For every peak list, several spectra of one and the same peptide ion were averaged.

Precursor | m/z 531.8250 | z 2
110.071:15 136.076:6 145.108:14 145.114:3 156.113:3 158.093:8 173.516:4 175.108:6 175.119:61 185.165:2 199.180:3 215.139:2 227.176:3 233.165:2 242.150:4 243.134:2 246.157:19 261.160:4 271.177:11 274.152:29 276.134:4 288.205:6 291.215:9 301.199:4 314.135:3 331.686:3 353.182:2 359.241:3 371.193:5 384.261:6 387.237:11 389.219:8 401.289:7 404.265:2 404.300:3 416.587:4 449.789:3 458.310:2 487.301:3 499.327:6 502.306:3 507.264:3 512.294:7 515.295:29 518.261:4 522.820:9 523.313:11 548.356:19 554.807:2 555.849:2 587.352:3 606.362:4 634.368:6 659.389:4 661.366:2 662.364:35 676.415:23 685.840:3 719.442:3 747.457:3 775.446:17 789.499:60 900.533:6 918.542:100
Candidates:
  (itraq4)-ELQFLIR - almost certain, 99%
Formula: C47[13C]3H83N12[15N]O12 | Cleavages seen: 6 of 6
Identified fragments: 175.119 = y1, 789.499 = y6, 662.364 = b4, 515.295 = b3, 274.152 = b1, 676.415 = y5, 548.356 = y4, 246.157 = a1, 775.446 = b5, 145.108 = whole tag, 271.177 = y2-NH3, 387.237 = b2, 523.313 = prec-NH3^2+, 522.820 = prec-H2O^2+, 389.219 = internal LQF, 158.093 = y1-NH3, 401.289 = y3, 288.205 = y2, 634.368 = a4, 384.261 = y3-NH3, 659.389 = y5-NH3, 242.150 = internal LQ, 276.134 = internal QF, 261.160 = internal FL, 487.301 = a3, 502.306 = internal LQFL, 199.180 = internal LI-CO, 227.176 = internal LI, 359.241 = a2, 747.457 = a5, 233.165 = internal FL-CO

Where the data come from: The specimen is from Plasmodium falciparum. The technique used to fragment the peptides was HCD.